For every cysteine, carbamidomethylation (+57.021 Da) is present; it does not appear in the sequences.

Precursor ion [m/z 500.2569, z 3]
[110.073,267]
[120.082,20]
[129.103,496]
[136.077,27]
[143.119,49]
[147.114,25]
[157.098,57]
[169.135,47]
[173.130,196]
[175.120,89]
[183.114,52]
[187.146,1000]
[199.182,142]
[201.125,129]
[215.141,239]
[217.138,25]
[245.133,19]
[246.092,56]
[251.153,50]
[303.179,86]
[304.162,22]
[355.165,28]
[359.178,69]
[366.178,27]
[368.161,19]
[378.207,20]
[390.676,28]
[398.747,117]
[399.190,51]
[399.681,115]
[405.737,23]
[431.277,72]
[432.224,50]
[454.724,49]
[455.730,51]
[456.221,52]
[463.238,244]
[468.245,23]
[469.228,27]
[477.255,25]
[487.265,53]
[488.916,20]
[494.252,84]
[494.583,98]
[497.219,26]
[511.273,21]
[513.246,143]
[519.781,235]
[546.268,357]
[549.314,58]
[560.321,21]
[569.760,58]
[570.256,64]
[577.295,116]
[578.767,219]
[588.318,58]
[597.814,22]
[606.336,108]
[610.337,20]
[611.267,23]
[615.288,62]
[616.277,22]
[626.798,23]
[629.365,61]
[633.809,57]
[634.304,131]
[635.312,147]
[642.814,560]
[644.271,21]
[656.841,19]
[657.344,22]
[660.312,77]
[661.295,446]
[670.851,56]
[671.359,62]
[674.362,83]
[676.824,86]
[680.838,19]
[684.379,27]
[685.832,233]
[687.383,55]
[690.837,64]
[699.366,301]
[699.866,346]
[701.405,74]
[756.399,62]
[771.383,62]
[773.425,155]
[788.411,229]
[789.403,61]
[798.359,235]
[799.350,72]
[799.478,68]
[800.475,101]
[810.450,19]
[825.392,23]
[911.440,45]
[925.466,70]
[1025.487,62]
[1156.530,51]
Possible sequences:
- TLMN[Deamidated]LHNNEAGRK (0.99)
Modified residues: deamidation on N4; Backbone bonds with an ion: 10 of 12; Organism: Homo sapiens; Order taken from the database: A10-R12
Peak identities:
ion	m/z
y_1	147.114
y_4	431.277
y_5	560.321
y_6	674.362
y_7	788.411
y_8	925.466
y_8^2	463.238
y_9^2	519.781
y_10^2	577.295
y_11^2	642.814
y_12^2	699.366
b_2	215.141
b_7	825.392
b_12^2	676.824
y_1-H2O	129.103
y_6-NH3	657.344
y_7-NH3	771.383
y_8-NH3^2	454.724
y_9-NH3^2	511.273
y_11-H2O^2	633.809
y_11-NH3^2	634.304
y_12-NH3^2	690.837
a_2	187.146
p-H2O^3	494.252
p-NH3^3	494.583
N[Deamidated]LH internal	366.178
MN[Deamidated]LH internal	497.219
imm H	110.073
y_12^2+i	699.866

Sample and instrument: Species of origin: Homo sapiens. The proteins were cleaved with trypsin. The fragments were produced by HCD.